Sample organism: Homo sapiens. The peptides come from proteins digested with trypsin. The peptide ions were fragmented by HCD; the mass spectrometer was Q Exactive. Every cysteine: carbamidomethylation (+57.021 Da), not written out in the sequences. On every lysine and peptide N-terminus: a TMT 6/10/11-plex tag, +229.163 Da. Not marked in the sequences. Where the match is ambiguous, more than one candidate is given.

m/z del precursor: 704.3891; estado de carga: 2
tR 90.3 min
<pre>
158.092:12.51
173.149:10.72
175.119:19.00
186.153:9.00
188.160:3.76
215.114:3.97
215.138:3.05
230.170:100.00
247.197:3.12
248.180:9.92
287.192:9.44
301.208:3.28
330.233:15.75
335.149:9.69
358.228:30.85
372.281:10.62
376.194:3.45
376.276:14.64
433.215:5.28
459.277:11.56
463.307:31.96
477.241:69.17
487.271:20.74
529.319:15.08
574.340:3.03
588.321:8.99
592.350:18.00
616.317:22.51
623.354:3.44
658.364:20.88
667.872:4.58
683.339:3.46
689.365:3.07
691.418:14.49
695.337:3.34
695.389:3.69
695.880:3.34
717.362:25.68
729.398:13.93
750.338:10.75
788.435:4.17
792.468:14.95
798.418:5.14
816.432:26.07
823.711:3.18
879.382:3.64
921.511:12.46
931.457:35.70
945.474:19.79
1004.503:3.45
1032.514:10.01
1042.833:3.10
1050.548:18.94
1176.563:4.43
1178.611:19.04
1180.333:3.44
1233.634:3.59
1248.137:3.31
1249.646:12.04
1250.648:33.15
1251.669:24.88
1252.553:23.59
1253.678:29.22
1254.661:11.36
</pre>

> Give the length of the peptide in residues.
It has 8 residues.

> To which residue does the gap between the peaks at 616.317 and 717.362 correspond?
Here the gap is 101.045, a match for threonine (T) with its residue mass of 101.048.

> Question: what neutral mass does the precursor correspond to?
Applying (m/z − 1.00728) × 2 yields 1406.764 Da.

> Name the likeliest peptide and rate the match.
* QEETVESK (0.99)

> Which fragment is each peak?
m/z 230.170: whole tag
m/z 330.233: a1
m/z 358.228: b1
m/z 376.276: y1
m/z 459.277: a2
m/z 463.307: y2
m/z 487.271: b2
m/z 574.340: y3-18
m/z 588.321: a3
m/z 592.350: y3
m/z 616.317: b3
m/z 689.365: a4
m/z 691.418: y4
m/z 695.389: prec-18^2+
m/z 695.880: prec-17^2+
m/z 717.362: b4
m/z 788.435: a5
m/z 792.468: y5
m/z 798.418: b5-18
m/z 816.432: b5
m/z 921.511: y6
m/z 945.474: b6
m/z 1032.514: b7
m/z 1050.548: y7

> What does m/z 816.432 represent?
m/z 816.432 = b5; the first 5 residues (QEETV), charge 1+.

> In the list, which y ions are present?
y1, y2, y3, y4, y5, y6 and y7.